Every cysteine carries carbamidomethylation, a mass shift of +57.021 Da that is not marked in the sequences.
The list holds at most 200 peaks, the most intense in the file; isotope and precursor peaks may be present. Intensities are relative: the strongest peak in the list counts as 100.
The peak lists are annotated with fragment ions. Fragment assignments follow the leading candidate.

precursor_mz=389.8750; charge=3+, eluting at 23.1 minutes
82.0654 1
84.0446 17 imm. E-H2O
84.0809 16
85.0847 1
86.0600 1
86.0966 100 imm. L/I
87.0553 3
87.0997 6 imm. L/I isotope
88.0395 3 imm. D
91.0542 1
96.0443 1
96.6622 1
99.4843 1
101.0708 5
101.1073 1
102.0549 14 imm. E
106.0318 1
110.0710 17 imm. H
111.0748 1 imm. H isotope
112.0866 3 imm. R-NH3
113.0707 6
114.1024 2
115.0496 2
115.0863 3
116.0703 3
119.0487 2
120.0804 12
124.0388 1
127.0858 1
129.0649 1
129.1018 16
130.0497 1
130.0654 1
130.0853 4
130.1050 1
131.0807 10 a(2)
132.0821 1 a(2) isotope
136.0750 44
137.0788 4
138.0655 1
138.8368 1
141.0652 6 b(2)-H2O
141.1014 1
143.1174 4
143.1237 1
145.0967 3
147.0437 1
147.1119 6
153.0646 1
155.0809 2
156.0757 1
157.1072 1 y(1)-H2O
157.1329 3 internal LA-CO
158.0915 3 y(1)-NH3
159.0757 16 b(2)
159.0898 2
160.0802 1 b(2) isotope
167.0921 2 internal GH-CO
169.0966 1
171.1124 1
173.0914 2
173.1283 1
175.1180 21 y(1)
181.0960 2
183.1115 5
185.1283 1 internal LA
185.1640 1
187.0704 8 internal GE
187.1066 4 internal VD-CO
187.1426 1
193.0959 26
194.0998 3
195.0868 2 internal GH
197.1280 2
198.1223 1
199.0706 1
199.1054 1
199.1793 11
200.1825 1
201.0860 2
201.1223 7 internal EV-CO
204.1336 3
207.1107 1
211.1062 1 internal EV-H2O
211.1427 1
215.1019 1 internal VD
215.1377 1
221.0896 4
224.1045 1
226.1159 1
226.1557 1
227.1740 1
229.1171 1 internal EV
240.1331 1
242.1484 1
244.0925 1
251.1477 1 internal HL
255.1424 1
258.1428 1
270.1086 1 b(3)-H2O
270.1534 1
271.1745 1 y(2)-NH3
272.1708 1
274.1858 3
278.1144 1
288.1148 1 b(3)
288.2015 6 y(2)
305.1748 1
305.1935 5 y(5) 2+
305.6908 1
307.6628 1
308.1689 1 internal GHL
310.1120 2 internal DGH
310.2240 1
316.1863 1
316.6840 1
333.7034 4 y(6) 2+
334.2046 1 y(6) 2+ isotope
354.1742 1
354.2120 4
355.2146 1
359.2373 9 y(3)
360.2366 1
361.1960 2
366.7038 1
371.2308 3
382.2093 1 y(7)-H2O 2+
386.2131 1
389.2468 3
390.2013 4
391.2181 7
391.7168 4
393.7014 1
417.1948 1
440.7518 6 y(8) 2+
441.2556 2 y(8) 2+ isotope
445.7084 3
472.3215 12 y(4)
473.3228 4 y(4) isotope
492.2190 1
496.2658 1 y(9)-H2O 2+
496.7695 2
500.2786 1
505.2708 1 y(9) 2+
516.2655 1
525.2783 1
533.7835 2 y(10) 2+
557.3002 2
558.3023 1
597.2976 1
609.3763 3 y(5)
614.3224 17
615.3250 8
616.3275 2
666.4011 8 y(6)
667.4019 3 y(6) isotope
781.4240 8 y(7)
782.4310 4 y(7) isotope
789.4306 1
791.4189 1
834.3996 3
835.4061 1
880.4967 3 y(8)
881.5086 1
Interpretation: TGEVDGHLAIR
Probability correct: 99%
Competing matches: nothing close
Theoretical neutral mass: 1166.6044 Da
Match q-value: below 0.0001
Protein: C2 domain-containing protein (PHATRDRAFT_50272, B7GDI8)
Order taken from the database: none

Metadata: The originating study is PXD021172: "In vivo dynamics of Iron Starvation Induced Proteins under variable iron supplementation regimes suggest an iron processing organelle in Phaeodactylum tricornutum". The sample was obtained from Phaeodactylum tricornutum. Recorded for this sample: material: cells. The peptides result from digestion with trypsin. Measured on Q Exactive Plus.